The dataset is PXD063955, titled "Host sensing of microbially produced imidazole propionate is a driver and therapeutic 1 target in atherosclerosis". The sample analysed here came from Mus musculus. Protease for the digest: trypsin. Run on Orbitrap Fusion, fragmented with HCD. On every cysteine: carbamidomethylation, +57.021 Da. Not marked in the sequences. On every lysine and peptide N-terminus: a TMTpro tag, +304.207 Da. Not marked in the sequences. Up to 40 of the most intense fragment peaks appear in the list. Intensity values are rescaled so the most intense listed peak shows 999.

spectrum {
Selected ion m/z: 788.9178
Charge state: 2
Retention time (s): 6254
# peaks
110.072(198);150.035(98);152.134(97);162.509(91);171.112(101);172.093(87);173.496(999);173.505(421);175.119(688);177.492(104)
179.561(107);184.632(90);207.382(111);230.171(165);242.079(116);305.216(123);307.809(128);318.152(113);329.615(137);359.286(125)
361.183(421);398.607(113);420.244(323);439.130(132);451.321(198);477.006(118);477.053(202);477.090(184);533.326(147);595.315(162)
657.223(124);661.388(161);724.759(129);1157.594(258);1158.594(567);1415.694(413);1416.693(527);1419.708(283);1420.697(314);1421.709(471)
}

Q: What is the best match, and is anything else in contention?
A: DLQQQLADADR
Confidence in the match: confident, 98%

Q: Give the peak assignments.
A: 175.119 = y1, 305.216 = intact tag, 361.183 = y3, 420.244 = b1, 533.326 = b2, 661.388 = b3, 1157.594 = y10

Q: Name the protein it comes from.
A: Uveal autoantigen with coiled-coil domains and ankyrin repeats (Uaca, Q8CGB3), residues 1360 to 1370.

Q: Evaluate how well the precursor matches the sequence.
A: Compared with the calculated m/z (788.9161), the error amounts to +2.1 ppm.

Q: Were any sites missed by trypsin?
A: No.

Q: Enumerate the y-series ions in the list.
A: y1, y3 and y10.